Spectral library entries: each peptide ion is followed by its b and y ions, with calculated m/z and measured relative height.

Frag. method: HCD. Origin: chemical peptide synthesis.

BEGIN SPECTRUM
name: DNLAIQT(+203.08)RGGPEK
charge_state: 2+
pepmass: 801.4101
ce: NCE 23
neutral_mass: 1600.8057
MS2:
147.1128,0.190 [y1]
230.0771,0.270 [b2]
343.1612,0.370 [b3]
373.2082,0.080 [y3]
414.1983,0.560 [b4]
487.2511,0.080 [y5]
527.2824,0.300 [b5]
538.2726,0.050 [y8(2+)]
594.8146,0.080 [y9(2+)]
630.3331,0.230 [y10(2+)]
643.3522,0.080 [y6]
686.8752,0.090 [y11(2+)]
743.8967,1.000 [y12(2+)]
947.4792,0.080 [y7]
1075.5378,0.370 [y8]
1188.6219,0.320 [y9]
1229.6121,0.070 [b10]
1259.6591,0.190 [y10]
1455.7074,0.070 [b12]
END SPECTRUM

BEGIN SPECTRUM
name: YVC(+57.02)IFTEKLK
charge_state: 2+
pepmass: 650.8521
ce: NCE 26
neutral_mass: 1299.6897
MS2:
147.1128,0.080 [y1]
260.1969,0.050 [y2]
263.1390,0.340 [b2]
388.2918,0.070 [y3]
423.1697,0.350 [b3]
517.3344,0.040 [y4]
519.7863,0.860 [y8(2+)]
536.2537,0.070 [b4]
569.3204,0.220 [y9(2+)]
618.3821,0.170 [y5]
683.3221,0.020 [b5]
765.4505,0.500 [y6]
878.5346,0.340 [y7]
913.4124,0.020 [b7]
1038.5652,1.000 [y8]
1041.5073,0.020 [b8]
1137.6337,0.040 [y9]
1154.5914,0.070 [b9]
END SPECTRUM

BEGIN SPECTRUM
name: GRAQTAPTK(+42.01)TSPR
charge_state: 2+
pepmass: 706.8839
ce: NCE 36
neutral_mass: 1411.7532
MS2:
175.1190,0.130 [y1]
214.1299,0.240 [b2]
272.1717,0.200 [y2]
285.1670,0.160 [b3]
359.2037,0.050 [y3]
414.7323,0.130 [y7(2+)]
460.2514,0.070 [y4]
514.2732,0.050 [b5]
585.3104,0.340 [b6]
630.3569,0.050 [y5]
731.4046,0.040 [y6]
783.4108,0.130 [b8]
828.4574,1.000 [y7]
899.4945,0.530 [y8]
953.5163,0.210 [b9]
1000.5422,0.470 [y9]
1054.5640,0.130 [b10]
1128.6007,0.150 [y10]
1141.5961,0.290 [b11]
1199.6378,0.460 [y11]
END SPECTRUM

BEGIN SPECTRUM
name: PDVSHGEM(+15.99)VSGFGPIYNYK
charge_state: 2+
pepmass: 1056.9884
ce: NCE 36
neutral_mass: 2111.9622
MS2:
147.1128,0.620 [y1]
213.0870,0.580 [b2]
310.1761,1.000 [y2]
312.1554,0.290 [b3]
424.2191,0.590 [y3]
528.2267,0.120 [b10(2+)]
536.2463,0.450 [b5]
587.2824,0.810 [y4]
593.2678,0.360 [b6]
658.7824,0.090 [b13(2+)]
722.3104,0.420 [b7]
797.4192,0.240 [y6]
854.4407,0.430 [y7]
869.3458,0.290 [b8]
968.4142,0.130 [b9]
1058.5305,0.130 [y9]
1112.4677,0.190 [b11]
1145.5626,0.150 [y10]
1259.5361,0.150 [b12]
1316.5576,0.320 [b13]
END SPECTRUM

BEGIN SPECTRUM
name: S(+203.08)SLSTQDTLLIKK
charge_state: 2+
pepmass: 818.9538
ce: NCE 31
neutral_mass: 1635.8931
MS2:
147.1128,0.180 [y1]
275.2078,0.590 [y2]
388.2918,0.340 [y3]
501.3759,0.310 [y4]
530.3240,0.110 [y9(2+)]
573.8401,0.530 [y10(2+)]
614.4600,0.150 [y5]
630.3821,0.600 [y11(2+)]
673.8981,0.180 [y12(2+)]
715.5076,0.610 [y6]
830.5346,0.360 [y7]
958.5931,0.410 [y8]
1059.6409,0.680 [y9]
1146.6729,1.000 [y10]
1259.7570,0.190 [y11]
END SPECTRUM